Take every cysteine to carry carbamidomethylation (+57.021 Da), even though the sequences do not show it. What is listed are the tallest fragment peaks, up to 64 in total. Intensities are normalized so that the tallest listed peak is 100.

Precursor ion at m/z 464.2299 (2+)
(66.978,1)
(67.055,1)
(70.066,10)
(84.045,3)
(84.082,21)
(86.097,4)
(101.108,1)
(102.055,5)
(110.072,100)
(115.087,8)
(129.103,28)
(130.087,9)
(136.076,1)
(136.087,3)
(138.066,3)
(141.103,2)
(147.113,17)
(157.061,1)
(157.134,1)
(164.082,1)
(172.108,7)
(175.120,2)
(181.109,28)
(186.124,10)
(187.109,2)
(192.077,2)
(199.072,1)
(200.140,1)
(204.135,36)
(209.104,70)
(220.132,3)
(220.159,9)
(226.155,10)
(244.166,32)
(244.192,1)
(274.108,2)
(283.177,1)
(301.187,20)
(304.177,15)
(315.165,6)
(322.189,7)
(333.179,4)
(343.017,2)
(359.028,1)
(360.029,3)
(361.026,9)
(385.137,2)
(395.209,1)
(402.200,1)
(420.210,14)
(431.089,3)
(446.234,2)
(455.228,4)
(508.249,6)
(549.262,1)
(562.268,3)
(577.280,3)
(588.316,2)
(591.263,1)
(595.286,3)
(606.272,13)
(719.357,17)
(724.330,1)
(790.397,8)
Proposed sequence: HAIGESEGK, 99%
Mods: none
Molecular formula: C38H62N12O15
Theoretical neutral mass: 926.4458 Da
Bonds covered: 8 of 8
Precursor neutral mass: 926.445 Da
What each peak is: 84.045 -> E-H2O immonium, 84.082 -> K-NH3 immonium, 86.097 -> L/I immonium, 101.108 -> K immonium, 102.055 -> E immonium, 110.072 -> H immonium, 129.103 -> y1-H2O, 130.087 -> y1-NH3, 147.113 -> y1, 181.109 -> a2, 186.124 -> y2-H2O, 187.109 -> y2-NH3, 204.135 -> y2, 209.104 -> b2, 304.177 -> b3-H2O, 315.165 -> y3-H2O, 322.189 -> b3, 333.179 -> y3, 402.200 -> y4-H2O, 420.210 -> y4, 455.228 -> parent-H2O²⁺, 508.249 -> b5, 549.262 -> y5, 577.280 -> b6-H2O, 595.286 -> b6, 606.272 -> y6, 719.357 -> y7, 724.330 -> b7, 790.397 -> y8

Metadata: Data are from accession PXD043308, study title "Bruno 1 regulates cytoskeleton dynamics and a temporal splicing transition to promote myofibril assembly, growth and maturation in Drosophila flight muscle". The sample material stems from Drosophila melanogaster. Recorded for this sample: material: flight muscle. The peptides result from digestion with trypsin. Instrument = Q Exactive HF; fragmentation = HCD.